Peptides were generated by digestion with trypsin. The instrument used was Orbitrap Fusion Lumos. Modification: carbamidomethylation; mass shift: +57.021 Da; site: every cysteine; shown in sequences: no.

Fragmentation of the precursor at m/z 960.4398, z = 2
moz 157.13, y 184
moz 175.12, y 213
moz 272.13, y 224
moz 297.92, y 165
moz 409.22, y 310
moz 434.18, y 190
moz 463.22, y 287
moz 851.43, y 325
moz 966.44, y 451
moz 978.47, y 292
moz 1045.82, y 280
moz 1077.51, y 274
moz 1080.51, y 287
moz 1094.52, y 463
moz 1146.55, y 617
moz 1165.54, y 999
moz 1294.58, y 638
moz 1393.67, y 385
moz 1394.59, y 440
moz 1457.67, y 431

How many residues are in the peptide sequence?
16 residues.

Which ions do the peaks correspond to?
175.12 y1 | 409.22 y3 | 851.43 y7 | 966.44 y8 | 1094.52 y9 | 1165.54 y10 | 1294.58 y11 | 1457.67 y12 | 463.22 b4 | 1394.59 b12-H2O | 157.13 a2

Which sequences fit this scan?
AIYDYEAQDVDEVSFR
Chance of being right: 99%

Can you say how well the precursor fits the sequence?
Theory gives m/z 960.4365; the error is then +3.4 ppm.

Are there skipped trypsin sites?
No site was missed.